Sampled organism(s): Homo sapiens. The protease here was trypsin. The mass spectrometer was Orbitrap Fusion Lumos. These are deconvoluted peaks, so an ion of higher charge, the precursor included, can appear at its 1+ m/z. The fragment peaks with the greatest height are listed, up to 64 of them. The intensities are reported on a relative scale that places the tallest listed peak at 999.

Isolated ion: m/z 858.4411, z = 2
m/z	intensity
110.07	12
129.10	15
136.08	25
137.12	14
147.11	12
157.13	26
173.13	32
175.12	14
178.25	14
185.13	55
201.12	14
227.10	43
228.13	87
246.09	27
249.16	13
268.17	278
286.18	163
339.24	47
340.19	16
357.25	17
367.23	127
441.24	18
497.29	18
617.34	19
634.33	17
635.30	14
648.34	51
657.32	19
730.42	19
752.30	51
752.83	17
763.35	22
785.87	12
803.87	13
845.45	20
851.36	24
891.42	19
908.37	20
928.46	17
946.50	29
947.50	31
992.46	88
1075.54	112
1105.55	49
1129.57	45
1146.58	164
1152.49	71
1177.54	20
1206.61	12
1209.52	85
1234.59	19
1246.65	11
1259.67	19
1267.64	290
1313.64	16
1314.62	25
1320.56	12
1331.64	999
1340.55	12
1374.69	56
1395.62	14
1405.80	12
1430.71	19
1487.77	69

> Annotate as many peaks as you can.
y11 1331.64
b3-H2O 268.17
b3 286.18
b4-H2O 367.23
y8 992.46
b2 185.13
y9 1105.55
internal PE 227.10
internal TV-CO 173.13
a2 157.13
y11-NH3 1314.62
y6 763.35
y11-H2O++ 657.32
y10 1234.59
y12 1430.71
y7 891.42
internal PELT 441.24
internal PEL 340.19
y11-H2O 1313.64
y1-H2O 137.12
y5 635.30
internal TV 201.12

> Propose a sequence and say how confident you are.
ALTVPELTQQMFDSK(+8.01)
Confidence: near certain